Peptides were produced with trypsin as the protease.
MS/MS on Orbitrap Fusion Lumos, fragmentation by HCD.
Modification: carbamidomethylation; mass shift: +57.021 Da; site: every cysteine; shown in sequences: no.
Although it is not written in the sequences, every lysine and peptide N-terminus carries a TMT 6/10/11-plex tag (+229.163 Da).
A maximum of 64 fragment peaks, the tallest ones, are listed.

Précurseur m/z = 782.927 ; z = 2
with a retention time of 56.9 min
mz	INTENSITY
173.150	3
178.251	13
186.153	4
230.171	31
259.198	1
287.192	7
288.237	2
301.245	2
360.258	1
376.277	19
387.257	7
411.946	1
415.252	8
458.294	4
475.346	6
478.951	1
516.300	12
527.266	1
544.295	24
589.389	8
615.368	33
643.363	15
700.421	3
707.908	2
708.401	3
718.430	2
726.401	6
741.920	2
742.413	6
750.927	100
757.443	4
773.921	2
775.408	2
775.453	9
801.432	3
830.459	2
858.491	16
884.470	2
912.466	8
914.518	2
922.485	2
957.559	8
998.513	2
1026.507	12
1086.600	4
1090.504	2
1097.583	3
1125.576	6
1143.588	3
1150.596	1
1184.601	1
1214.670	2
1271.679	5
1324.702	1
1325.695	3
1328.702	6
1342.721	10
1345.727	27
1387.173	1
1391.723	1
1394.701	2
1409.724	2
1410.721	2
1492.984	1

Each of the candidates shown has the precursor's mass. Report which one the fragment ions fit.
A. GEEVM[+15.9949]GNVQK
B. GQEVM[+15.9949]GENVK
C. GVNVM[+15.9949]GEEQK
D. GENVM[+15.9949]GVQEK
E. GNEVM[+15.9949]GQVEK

The answer is B, GQEVM[+15.9949]GENVK.

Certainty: 99%
Ions assigned:
750.927: precursor-CH4SO++
615.368: a4
230.171: whole tag
544.295: b3
376.277: y1
858.491: y6-CH4SO
643.363: b4
1026.507: b8-CH4SO
516.300: a3
775.453: y5
415.252: b2
589.389: y3
912.466: b7-CH4SO
957.559: y7-CH4SO
387.257: a2
287.192: b1
726.401: b5-CH4SO
1125.576: b9-CH4SO
475.346: y2
1086.600: y8-CH4SO
757.443: y5-H2O
700.421: y4-H2O
922.485: y6
1090.504: b8
718.430: y4
773.921: precursor-H2O++
259.198: a1
1150.596: y8
527.266: b3-NH3